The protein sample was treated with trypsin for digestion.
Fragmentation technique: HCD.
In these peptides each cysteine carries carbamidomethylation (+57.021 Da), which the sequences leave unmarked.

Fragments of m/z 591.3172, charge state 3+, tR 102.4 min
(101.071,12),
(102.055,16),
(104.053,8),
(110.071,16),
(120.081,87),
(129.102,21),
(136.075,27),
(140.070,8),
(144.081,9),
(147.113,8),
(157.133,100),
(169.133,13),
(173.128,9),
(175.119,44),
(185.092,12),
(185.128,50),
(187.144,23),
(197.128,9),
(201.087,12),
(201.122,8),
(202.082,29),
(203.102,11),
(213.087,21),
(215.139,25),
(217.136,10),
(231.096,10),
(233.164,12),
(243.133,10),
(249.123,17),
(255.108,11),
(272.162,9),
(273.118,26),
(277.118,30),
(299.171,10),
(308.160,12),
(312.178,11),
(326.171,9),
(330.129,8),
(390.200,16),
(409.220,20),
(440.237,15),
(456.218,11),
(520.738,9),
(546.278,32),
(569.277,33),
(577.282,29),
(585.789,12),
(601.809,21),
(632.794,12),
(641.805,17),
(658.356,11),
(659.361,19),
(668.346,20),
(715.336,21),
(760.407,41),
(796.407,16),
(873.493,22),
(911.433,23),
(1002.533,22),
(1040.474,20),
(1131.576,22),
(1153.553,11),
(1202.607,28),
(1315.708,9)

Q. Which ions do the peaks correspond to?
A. y1 +R = 175.119, y3 +YA = 409.220, y4 +H = 546.278, y5 +L = 659.361, y6 +T = 760.407, y7 +I = 873.493, y8 +E = 1002.533, y9 +E = 1131.576, y10 +A = 1202.607, y10^2 = 601.809, y11 +L = 1315.708, y11^2 = 658.356, b2 +AL = 185.128, b3 +N = 299.171, a2 = 157.133, NSA-H2O internal = 255.108, SAL internal = 272.162, NSA internal = 273.118, AEE internal = 330.129, imm E = 102.055, imm H = 110.071, imm Y = 136.075

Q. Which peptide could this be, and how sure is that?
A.
* ALNSALAEEITLHYAR (99%)
Probably co-isolated: ETIFELEDQVEQHR, charge 3, m/z 591.62; its peaks: b2 = 231.096, y2 = 312.178, y3 = 440.237, y4 = 569.277, y5 = 668.346, y6 = 796.407, y7 = 911.433, y8 = 1040.474, y9 = 1153.553